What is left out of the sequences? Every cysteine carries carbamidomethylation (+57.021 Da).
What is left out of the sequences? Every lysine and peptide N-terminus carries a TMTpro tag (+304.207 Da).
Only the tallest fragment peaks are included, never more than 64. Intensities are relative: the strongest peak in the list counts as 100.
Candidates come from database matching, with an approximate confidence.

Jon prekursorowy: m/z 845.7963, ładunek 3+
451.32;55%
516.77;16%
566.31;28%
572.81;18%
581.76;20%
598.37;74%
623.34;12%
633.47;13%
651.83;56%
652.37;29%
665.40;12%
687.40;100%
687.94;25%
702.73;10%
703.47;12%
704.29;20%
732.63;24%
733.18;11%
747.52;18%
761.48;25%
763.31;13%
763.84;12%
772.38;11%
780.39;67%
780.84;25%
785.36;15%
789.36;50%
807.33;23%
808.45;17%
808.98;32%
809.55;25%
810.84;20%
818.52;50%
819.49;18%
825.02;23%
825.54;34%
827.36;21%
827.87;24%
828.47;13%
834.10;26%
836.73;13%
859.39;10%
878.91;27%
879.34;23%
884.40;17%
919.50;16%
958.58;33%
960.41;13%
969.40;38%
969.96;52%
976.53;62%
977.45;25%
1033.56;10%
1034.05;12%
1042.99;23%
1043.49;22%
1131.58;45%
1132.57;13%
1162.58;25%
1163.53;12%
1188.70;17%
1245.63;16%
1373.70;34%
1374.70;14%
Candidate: DLTLVDAVGGGAWGTGYFK
Estimated probability: 0.99
Calculated monoisotopic mass: 2534.3666 Da
Explained intensity: 56%
Bond coverage: 12 of 18
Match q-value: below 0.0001
Species: Streptomyces formicae
Measured neutral mass: 2534.367 Da
Fragment annotation: 451.32: y1, 581.76: y7^2+, 598.37: y2, 623.34: b10^2+, 651.83: b11^2+, 687.40: b12^2+, 702.73: y11^2+, 747.52: b4, 761.48: y3, 780.39: b13^2+, 808.98: b14^2+, 818.52: y4, 819.49: y4 M+1, 859.39: b15^2+, 878.91: b16-H2O^2+, 919.50: y5, 969.96: b17^2+, 976.53: y6, 977.45: y6 M+1, 1034.05: b18-H2O^2+, 1042.99: b18^2+, 1131.58: b8, 1132.57: b8 M+1, 1162.58: y7, 1163.53: y7 M+1, 1188.70: b9, 1245.63: b10, 1373.70: b12, 1374.70: b12 M+1

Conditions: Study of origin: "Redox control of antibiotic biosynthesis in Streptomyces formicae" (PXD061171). Derived from Streptomyces formicae. Experimental condition: material: whole-cell biomass; medium: SFM agar; time: 5 days growth. The protease here was trypsin. Setup: Orbitrap Eclipse, CID. Fragment tolerance: 0.5 m/z.